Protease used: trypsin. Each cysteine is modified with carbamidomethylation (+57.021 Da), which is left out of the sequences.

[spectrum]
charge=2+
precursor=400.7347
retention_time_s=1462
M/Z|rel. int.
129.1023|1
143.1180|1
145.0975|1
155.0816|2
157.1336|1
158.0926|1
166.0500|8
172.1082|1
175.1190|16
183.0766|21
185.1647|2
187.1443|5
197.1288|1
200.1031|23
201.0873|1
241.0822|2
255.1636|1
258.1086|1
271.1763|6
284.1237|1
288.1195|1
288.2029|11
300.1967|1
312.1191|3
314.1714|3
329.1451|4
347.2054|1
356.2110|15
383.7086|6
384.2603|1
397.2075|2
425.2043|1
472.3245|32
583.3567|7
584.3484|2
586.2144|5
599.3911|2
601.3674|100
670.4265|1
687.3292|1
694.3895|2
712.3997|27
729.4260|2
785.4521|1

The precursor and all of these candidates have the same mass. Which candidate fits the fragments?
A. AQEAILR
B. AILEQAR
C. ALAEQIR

The peptide is AQEAILR (A). Matches among the b and y ions: 7 for A, 2 for B and 3 for C.

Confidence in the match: almost certain
Peak assignments: 158.09 = y1-NH3, 172.11 = a2, 175.12 = y1, 183.08 = b2-NH3, 200.10 = b2, 201.09 = internal EA, 258.11 = internal QE, 271.18 = y2-NH3, 288.20 = y2, 312.12 = b3-NH3, 314.17 = internal EAI, 329.15 = b3, 356.21 = y6-H2O^2, 384.26 = y3-NH3, 472.32 = y4, 583.36 = y5-H2O, 601.37 = y5, 712.40 = y6-NH3, 729.43 = y6